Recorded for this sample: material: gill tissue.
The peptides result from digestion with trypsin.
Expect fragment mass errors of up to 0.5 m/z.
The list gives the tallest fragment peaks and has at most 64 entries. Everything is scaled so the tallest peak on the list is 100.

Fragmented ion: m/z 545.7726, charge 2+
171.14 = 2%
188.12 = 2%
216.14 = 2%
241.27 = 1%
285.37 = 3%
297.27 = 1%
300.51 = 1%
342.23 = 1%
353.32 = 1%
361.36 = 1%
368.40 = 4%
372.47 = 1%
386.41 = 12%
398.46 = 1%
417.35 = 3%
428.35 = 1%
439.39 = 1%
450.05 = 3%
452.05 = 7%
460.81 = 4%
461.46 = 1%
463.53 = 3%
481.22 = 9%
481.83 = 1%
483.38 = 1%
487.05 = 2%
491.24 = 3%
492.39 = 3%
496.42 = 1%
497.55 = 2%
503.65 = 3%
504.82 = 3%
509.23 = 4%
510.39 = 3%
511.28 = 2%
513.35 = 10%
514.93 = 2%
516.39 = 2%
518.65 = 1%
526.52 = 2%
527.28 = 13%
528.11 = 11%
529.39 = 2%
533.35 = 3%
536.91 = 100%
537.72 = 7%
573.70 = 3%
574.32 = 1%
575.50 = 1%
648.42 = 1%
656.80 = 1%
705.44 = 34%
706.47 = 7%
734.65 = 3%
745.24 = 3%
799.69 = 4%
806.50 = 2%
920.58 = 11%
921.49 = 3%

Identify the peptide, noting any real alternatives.
#1 VANTPASDTSK: 99%

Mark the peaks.
b2 at 171.14 | b3 at 285.37 | b4-H2O at 368.40 | b4 at 386.41 | p-H2O++ at 536.91 | y7 at 705.44 | y7 iso1 at 706.47 | y8 at 806.50 | y9 at 920.58 | y9 iso1 at 921.49

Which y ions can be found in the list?
y7, y8 and y9.